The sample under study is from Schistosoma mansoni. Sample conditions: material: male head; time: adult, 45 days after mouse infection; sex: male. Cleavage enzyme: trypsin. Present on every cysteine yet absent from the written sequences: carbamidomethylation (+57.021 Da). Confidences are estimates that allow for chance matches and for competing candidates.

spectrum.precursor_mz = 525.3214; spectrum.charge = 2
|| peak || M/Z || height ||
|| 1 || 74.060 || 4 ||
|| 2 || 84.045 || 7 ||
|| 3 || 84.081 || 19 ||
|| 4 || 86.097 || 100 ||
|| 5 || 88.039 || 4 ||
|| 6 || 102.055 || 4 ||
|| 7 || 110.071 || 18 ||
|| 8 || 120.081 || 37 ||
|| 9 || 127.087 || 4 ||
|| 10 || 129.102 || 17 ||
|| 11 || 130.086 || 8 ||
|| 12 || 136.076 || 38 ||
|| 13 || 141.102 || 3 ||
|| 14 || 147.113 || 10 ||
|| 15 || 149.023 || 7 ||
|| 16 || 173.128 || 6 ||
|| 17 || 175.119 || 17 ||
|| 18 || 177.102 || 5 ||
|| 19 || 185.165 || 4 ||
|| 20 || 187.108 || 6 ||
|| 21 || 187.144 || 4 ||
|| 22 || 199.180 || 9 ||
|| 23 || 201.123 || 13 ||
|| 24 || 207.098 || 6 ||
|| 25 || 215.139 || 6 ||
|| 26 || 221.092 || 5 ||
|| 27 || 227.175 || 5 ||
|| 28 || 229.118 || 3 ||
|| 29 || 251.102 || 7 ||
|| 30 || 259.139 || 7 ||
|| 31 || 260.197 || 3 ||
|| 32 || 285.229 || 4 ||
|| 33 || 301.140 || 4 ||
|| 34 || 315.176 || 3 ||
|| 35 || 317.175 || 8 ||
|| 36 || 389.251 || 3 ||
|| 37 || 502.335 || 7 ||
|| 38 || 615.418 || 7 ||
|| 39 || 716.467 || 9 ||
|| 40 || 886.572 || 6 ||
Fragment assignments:
* 74.060 = imm(T)
* 86.097 = imm(L/I)
* 136.076 = imm(Y)
* 175.119 = y1
* 187.144 = internal LT-CO
* 199.180 = internal LI-CO
* 215.139 = internal LT
* 221.092 = b2
* 227.175 = internal LI
* 259.139 = y2-NH3
* 389.251 = y3
* 502.335 = y4
* 615.418 = y5
* 716.467 = y6
* 886.572 = y8
Best candidate: YGLTLILTR
Chance of being right: 99%
Next best: none close
Modified residues: none
Molecular formula: C49H84N12O13
Calculated monoisotopic mass: 1048.6281 Da
Precursor mass error: +0.2 ppm
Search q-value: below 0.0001